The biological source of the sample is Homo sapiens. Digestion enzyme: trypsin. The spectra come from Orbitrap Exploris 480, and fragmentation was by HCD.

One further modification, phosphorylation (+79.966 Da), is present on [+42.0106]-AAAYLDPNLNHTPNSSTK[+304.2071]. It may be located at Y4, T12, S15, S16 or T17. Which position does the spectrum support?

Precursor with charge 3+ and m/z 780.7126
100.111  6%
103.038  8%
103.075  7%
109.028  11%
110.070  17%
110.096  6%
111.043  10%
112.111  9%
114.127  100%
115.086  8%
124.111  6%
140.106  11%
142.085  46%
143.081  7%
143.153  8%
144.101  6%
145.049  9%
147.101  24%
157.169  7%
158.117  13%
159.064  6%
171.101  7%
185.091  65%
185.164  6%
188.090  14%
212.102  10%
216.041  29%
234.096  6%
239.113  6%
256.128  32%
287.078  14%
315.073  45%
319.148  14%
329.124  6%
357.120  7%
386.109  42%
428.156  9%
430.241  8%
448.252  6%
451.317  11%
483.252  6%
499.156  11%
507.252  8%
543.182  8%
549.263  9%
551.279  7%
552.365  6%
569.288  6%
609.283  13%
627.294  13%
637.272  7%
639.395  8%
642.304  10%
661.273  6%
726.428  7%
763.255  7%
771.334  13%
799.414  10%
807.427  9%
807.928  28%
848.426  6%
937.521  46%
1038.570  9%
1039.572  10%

On the basis of b4 at 499.156, y12(2+) at 807.427 and y7 at 1038.570, the site that fits is Y4, not T12. Y4 accounts for b4 at 499.156, y6 at 937.521 and y7 at 1038.570, which S15 cannot do. Take b4 at 499.156, y6 at 937.521 and y7 at 1038.570: this evidence fits Y4 and not S16. It sits on Y4: [+42.0106]-AAAY[+79.9663]LDPNLNHTPNSSTK[+304.2071].

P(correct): 99%
Peak annotations:
  451.32 y1
  552.37 y2
  639.40 y3
  726.43 y4
  937.52 y6
  1038.57 y7
  807.43 y12(2+)
  185.09 b2
  256.13 b3
  499.16 b4
  386.11 internal-AAY[+79.9663]
  428.16 internal-AY[+79.9663]L
  543.18 internal-AY[+79.9663]LD
  110.07 immonium H
  216.04 immonium Y(ph)
  1039.57 y7 iso1